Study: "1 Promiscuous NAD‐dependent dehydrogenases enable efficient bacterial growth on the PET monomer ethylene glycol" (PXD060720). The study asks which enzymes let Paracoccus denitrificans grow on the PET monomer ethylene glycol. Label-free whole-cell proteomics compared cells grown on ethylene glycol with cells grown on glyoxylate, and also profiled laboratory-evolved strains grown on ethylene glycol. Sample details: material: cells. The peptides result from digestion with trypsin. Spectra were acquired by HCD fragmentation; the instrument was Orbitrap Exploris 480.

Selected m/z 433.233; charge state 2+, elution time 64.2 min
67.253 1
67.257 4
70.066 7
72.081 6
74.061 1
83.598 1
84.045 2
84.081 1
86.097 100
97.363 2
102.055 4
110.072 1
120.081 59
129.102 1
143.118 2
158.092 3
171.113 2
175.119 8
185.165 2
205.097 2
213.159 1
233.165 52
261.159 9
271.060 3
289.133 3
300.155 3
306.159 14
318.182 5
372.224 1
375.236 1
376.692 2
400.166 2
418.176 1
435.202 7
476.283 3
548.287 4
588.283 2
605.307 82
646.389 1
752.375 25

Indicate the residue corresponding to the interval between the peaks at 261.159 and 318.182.
Delta = 57.023; match: glycine (G) (residue mass 57.021).

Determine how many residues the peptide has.
It contains 7 residues.

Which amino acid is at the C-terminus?
Arginine, symbol R.

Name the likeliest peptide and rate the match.
LFGIEMR, probability 99%

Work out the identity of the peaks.
- immonium E-18, 84.045
- immonium L/I, 86.097
- immonium E, 102.055
- immonium F, 120.081
- internal GI-28, 143.118
- y1-17, 158.092
- internal GI, 171.113
- y1, 175.119
- internal FG, 205.097
- a2, 233.165
- b2, 261.159
- y2-17, 289.133
- internal GIE, 300.155
- y2, 306.159
- b3, 318.182
- y6(2+), 376.692
- y3-17, 418.176
- y3, 435.202
- y4, 548.287
- y5-17, 588.283
- y5, 605.307
- y6, 752.375